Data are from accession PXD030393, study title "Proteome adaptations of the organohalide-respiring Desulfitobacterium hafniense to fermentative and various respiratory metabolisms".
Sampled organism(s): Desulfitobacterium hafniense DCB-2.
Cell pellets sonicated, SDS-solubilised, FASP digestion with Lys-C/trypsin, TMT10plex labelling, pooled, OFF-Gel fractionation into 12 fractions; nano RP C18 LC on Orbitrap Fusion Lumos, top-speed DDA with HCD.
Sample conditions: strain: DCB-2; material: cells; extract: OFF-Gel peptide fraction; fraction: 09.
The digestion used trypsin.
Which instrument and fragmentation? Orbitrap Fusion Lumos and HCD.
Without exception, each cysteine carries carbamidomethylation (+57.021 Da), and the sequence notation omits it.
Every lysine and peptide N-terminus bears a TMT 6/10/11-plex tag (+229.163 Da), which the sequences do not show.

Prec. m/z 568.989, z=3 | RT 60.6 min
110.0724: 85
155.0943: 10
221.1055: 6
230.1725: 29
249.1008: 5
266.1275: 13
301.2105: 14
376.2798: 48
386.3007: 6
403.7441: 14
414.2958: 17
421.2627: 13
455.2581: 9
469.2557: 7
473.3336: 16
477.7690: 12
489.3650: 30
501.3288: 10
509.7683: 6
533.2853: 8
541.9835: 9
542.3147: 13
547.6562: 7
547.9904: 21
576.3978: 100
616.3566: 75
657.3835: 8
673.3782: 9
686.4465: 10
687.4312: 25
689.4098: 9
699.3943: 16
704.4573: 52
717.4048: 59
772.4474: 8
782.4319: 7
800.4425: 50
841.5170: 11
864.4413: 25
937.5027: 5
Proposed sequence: AISDTM[Oxidation]HQSLK (99%)
Modifications: oxidation on M6
Calculated mass: 1703.9282 Da
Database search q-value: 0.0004
Termini: one end was not made by the enzyme
Assignments:
110.0724: 85 <imm. H>
155.0943: 10 <?>
221.1055: 6 <?>
230.1725: 29 <whole tag>
249.1008: 5 <?>
266.1275: 13 <internal HQ>
301.2105: 14 <b1>
376.2798: 48 <y1>
386.3007: 6 <a2>
403.7441: 14 <?>
414.2958: 17 <b2>
421.2627: 13 <y5++>
455.2581: 9 <?>
469.2557: 7 <?>
473.3336: 16 <a3>
477.7690: 12 <?>
489.3650: 30 <y2>
501.3288: 10 <b3>
509.7683: 6 <?>
533.2853: 8 <?>
541.9835: 9 <?>
542.3147: 13 <?>
547.6562: 7 <p-CH4SO+++>
547.9904: 21 <?>
576.3978: 100 <y3>
616.3566: 75 <b4>
657.3835: 8 <?>
673.3782: 9 <?>
686.4465: 10 <y4-H2O>
687.4312: 25 <y4-NH3>
689.4098: 9 <a5>
699.3943: 16 <b5-H2O>
704.4573: 52 <y4>
717.4048: 59 <b5>
772.4474: 8 <?>
782.4319: 7 <?>
800.4425: 50 <b6-CH4SO>
841.5170: 11 <y5>
864.4413: 25 <b6>
937.5027: 5 <b7-CH4SO>